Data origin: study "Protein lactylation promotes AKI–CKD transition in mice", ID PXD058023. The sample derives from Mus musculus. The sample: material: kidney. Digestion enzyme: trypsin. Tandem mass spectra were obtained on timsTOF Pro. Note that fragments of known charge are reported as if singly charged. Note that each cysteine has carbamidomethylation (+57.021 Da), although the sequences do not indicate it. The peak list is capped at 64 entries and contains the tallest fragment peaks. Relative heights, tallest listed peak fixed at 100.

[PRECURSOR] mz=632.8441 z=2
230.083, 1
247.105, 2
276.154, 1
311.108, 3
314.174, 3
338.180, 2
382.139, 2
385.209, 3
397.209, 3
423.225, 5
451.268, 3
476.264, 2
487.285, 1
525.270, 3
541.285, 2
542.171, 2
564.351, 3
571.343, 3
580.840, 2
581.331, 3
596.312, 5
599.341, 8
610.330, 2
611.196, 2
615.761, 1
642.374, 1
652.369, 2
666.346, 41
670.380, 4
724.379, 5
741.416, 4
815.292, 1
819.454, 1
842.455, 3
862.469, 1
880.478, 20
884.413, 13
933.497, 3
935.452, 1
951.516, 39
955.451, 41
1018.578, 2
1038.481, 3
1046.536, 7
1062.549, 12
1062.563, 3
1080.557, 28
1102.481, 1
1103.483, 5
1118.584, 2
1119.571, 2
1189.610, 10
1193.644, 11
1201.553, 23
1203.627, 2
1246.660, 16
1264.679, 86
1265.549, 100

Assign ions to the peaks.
{"276.154": "y2", "423.225": "y3", "666.346": "y6", "880.478": "y7", "951.516": "y8", "476.264": "y8(2+)", "1080.557": "y9", "1193.644": "y10", "314.174": "b3", "385.209": "b4", "599.341": "b5", "670.380": "b6", "741.416": "b7", "842.455": "b8", "1118.584": "b10", "862.469": "y7-H2O", "1062.549": "y9-H2O", "581.331": "b5-H2O", "652.369": "b6-H2O", "571.343": "a5", "1264.679": "parent"}

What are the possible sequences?
1. ALEAK(hib)AATFEK, 90%

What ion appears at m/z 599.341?
At m/z 599.341: b5, corresponding to the first 5 residues (ALEAK), charge 1+.

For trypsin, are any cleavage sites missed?
Zero.